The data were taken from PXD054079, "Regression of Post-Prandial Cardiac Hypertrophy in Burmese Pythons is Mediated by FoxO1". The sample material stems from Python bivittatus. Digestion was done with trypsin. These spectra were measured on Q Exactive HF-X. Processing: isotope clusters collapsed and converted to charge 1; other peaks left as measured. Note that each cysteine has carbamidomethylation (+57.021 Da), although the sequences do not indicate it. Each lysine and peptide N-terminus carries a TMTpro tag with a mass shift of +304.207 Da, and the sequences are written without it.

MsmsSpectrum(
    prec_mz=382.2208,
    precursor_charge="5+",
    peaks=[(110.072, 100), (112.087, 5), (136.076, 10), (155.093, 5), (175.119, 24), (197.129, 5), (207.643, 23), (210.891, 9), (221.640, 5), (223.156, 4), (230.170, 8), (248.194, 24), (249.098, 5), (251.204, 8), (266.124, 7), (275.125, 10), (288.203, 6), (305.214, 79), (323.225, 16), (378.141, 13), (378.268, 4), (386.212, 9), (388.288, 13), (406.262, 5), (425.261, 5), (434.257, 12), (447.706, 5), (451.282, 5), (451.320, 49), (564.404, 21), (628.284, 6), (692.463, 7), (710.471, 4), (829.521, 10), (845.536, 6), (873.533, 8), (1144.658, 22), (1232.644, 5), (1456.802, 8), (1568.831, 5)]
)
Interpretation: EQEHIHHQLK 99%
Error: +0.3 ppm | Explained intensity: 51% | Bond coverage: 5 of 9 | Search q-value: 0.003 | From protein: Calcium-binding and coiled-coil domain-containing protein 1 (CALCOCO1, A0A9F5MRE7) | Location: 277-286 | Measured neutral mass: 1906.068 Da | Residues whose order the peaks leave open: Q2-H6
Annotation:
y1 451.32
y2 564.40
y3 692.46
y4 829.52
b1 434.26
y9-NH3 1456.80
a1 406.26
Imm-H 110.07
intact tag 305.21